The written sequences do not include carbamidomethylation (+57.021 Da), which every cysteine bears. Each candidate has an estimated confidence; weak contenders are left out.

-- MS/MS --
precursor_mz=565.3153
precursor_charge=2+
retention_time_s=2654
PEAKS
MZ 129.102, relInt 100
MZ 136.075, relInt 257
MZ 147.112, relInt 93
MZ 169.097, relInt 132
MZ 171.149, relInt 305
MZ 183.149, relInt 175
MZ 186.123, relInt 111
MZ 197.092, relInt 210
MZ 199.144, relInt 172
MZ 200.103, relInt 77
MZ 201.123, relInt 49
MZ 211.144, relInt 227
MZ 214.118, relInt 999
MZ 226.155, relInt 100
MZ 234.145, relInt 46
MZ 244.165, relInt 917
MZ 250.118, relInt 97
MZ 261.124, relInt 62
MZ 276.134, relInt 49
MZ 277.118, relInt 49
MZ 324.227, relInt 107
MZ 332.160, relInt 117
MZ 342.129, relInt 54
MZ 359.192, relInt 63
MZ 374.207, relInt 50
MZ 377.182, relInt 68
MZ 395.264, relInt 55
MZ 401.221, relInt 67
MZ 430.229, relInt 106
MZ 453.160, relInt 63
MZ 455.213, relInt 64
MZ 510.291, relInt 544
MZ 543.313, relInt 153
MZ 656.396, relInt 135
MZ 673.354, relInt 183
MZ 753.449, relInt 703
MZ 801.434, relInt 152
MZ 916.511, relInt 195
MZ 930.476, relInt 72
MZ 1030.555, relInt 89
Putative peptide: VNYPIIADPK
Confidence: 0.99
Runners-up: none in contention
Modifications: none; Theoretical neutral mass: 1128.6179 Da; Backbone bonds with an ion: 9 of 9; Precursor neutral mass: 1128.616 Da
Labelled peaks:
129.102  y(1)-H2O
136.075  immonium Y
147.112  y(1)
183.149  int(PI-CO)
186.123  a(2)
197.092  b(2)-NH3
211.144  int(PI)
214.118  b(2)
226.155  y(2)-H2O
244.165  y(2)
261.124  int(YP)
324.227  int(PII)
359.192  y(3)
374.207  int(YPI)
377.182  b(3)
395.264  int(PIIA)
430.229  y(4)
510.291  int(PIIAD)
543.313  y(5)
656.396  y(6)
753.449  y(7)
916.511  y(8)
1030.555  y(9)

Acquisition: Recorded for this sample: organism: Glycine max; material: soybean protein isolate; extract: alkaline extraction, acid precipitation, soluble at pH 7.2, ultrafiltration 3 kDa. Digested with trypsin. The fragmentation method was HCD, and the measurements were made on Orbitrap Exploris 480.